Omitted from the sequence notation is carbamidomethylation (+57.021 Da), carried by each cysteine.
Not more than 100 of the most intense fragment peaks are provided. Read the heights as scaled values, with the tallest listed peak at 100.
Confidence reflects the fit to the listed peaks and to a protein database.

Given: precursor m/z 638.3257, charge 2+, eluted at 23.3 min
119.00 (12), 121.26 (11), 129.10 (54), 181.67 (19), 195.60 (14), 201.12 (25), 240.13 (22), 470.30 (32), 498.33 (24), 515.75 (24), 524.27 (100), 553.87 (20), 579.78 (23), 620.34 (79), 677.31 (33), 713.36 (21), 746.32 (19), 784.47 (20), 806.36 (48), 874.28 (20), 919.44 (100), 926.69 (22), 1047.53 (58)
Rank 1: VEKLESEQGEK (very likely)
PTMs: none
Elemental formula: C53H90N14O22
Theoretical neutral mass: 1274.6354 Da
Explained intensity: 59%
Bonds covered: 4 of 10
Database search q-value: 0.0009
Taxon: Mycobacterium tuberculosis
Order not shown by the fragments: V1-E2, S6-K11
Ions assigned: [(129.10, "y1-18"), (201.12, "a2"), (470.30, "b4"), (524.27, "y9^2"), (579.78, "y10-18^2"), (677.31, "y6"), (806.36, "y7"), (919.44, "y8"), (1047.53, "y9")]

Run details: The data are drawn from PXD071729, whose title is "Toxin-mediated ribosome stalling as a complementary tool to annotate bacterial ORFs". Taxon: Mycobacterium tuberculosis H37Rv. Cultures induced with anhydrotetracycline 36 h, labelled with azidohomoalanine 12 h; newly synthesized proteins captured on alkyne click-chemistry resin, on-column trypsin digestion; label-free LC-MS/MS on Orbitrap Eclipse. Protein cleavage by trypsin. Which instrument? Orbitrap Eclipse.